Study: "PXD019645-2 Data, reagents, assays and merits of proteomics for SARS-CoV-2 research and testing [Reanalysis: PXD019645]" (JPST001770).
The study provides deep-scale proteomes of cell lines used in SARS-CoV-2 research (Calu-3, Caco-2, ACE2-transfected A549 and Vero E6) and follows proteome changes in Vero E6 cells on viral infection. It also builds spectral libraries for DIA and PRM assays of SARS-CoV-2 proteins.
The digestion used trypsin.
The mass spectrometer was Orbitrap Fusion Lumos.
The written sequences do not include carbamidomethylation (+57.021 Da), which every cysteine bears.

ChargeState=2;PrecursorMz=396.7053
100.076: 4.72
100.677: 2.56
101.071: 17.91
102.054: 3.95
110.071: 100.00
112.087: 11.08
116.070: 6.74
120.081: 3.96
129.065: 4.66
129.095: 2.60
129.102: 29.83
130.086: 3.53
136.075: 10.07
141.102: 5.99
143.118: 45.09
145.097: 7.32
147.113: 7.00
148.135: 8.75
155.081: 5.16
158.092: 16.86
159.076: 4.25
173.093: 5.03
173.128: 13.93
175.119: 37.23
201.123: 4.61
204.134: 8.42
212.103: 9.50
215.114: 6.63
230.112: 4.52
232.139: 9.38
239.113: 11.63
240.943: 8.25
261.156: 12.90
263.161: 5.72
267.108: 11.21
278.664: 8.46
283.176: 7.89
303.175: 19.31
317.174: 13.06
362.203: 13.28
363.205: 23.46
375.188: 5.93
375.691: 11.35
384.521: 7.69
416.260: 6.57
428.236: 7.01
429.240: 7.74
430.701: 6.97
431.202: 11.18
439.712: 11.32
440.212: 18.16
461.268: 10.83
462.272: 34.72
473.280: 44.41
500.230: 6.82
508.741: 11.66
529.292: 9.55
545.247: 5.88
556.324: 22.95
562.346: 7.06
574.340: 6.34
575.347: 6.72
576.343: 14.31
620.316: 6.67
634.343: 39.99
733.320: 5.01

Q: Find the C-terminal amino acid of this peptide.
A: Arginine, R.

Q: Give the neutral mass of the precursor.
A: It comes to 791.396 Da, via (m/z − 1.00728) × 2.

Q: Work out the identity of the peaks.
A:
112.087: immonium R-NH3
145.097: a2
155.081: b2-H2O
158.092: y1-NH3
173.093: b2
175.119: y1
215.114: y2-NH3
232.139: y2
303.175: y3
416.260: y4
473.280: y5
620.316: y6

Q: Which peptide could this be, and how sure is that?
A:
#1 ATM[+15.9949]GLAGR, confident

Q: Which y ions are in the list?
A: y1, y2, y3, y4, y5 and y6.

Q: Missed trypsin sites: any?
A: No missed sites.

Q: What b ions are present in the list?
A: b2.

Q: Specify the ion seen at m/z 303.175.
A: m/z: 303.175 | Ion: y3 | Description: the last 3 residues (AGR), charge 1+